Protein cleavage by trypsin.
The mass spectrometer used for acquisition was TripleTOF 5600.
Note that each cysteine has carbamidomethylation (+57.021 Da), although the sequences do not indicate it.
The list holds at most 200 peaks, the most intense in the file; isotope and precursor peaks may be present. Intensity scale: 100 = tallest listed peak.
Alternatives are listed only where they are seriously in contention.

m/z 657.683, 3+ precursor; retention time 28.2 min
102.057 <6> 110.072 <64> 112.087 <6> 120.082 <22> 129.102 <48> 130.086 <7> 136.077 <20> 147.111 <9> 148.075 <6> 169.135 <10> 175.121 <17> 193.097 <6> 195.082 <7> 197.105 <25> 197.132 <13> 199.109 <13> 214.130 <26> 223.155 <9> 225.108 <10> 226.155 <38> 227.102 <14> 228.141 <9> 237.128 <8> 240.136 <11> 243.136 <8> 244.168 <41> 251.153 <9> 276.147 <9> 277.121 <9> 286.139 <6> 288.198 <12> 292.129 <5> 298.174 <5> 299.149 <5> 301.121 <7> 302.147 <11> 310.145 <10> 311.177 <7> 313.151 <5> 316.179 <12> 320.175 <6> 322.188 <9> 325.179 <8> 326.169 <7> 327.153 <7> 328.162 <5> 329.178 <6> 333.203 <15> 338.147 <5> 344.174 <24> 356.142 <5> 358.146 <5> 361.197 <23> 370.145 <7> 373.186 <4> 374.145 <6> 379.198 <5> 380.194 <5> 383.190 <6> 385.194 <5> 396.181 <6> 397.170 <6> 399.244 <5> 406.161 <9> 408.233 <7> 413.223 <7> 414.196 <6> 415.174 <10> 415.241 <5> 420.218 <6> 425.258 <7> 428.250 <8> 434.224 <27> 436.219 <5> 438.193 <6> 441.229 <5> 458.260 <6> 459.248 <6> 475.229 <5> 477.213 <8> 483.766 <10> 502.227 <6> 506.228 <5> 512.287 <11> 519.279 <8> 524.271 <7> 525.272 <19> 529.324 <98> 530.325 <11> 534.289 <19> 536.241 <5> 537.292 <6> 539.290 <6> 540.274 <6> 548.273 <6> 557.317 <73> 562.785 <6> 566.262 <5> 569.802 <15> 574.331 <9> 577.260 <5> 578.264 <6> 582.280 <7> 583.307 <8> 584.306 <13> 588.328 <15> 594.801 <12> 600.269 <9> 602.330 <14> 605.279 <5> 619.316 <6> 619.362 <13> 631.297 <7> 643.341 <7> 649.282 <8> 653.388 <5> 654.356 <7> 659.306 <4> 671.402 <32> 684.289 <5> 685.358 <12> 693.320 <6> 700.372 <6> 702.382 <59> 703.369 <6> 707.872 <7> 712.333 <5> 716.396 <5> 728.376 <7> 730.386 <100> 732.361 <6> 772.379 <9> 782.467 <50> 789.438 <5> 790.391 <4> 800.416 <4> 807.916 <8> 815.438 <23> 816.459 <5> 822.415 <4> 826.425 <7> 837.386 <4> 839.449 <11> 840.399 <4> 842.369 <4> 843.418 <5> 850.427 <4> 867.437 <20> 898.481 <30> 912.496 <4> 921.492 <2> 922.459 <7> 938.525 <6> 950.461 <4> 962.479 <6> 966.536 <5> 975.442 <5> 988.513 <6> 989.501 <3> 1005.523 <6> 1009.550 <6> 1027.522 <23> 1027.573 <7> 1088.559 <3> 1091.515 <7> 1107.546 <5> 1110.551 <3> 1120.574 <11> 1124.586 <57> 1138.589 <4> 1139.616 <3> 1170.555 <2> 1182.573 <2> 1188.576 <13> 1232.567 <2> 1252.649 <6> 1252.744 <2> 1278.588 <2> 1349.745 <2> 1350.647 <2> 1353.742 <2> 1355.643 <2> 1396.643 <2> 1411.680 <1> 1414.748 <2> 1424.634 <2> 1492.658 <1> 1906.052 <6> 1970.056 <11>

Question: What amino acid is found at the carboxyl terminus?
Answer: Lysine, i.e. K.

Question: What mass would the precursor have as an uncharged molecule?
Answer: By the relation M = (m/z − 1.00728) × 3, M is 1970.027 Da.

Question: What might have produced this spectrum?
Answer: RISASSQHVTAFEEAIPK - secure, 99%

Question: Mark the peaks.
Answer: 147.11 = y1, 244.17 = y2, 1005.52 = y9, 685.36 = y12++, 807.92 = y15++, 602.33 = b6, 730.39 = b7, 867.44 = b8, 434.22 = b8++, 483.77 = b9++, 534.29 = b10++, 1138.59 = b11, 569.80 = b11++, 643.34 = b12++, 707.87 = b13++, 772.38 = b14++, 129.10 = y1-H2O, 130.09 = y1-NH3, 226.16 = y2-H2O, 815.44 = y7-H2O, 988.51 = y9-NH3, 584.31 = b6-H2O, 850.43 = b8-NH3, 525.27 = b10-H2O++, 1120.57 = b11-H2O, 574.33 = a6, 839.45 = a8, 406.16 = internal FEE, 102.06 = immonium E, 110.07 = immonium H, 112.09 = immonium R-NH3, 120.08 = immonium F